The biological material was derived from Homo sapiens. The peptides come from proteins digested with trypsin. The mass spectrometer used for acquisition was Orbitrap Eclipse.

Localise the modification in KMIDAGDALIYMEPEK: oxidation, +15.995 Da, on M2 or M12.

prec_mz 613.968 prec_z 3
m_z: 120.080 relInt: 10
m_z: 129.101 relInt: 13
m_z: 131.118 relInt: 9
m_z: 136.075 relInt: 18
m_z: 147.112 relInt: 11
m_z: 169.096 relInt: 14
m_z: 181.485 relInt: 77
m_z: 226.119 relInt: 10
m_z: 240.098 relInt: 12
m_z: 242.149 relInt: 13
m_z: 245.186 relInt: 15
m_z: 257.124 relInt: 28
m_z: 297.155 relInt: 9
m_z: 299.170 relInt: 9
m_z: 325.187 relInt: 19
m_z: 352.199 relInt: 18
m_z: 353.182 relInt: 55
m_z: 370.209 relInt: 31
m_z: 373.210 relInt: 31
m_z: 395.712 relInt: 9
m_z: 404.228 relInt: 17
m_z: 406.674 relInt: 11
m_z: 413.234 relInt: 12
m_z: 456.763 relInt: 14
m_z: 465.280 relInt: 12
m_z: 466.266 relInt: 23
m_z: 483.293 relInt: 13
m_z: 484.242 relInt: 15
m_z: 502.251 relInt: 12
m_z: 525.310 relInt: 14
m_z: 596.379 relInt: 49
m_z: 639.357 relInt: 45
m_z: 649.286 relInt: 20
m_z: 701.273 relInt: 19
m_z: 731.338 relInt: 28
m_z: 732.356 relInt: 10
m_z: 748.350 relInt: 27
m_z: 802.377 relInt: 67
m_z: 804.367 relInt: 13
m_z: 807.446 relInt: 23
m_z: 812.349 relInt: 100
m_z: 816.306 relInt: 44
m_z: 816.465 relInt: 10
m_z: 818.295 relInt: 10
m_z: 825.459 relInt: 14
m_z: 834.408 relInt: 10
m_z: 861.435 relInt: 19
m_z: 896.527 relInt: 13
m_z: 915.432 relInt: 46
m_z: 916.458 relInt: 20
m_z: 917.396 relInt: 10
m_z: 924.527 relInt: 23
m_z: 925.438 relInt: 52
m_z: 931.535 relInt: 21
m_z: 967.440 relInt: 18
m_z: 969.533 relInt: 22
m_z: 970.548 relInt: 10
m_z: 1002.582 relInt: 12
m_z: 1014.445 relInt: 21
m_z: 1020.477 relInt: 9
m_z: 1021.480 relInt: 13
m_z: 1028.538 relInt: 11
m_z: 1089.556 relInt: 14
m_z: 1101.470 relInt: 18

The fragment evidence, b8+ at 802.377, y6+ at 812.349 and y7+ at 925.438, agrees with M12 but not with M2. The site is M12, that is, KMIDAGDALIYM[+15.9949]EPEK.

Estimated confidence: near certain
Peaks accounted for:
129.101,y1-H2O+
136.075,immonium Y
147.112,y1+
373.210,y3+
406.674,y6++
484.242,y4-H2O+
502.251,y4+
649.286,y5+
731.338,b7+
748.350,y6-CH4SO+
802.377,b8+
812.349,y6+
861.435,y7-CH4SO+
925.438,y7+
1021.480,y8-NH3+
1028.538,b10+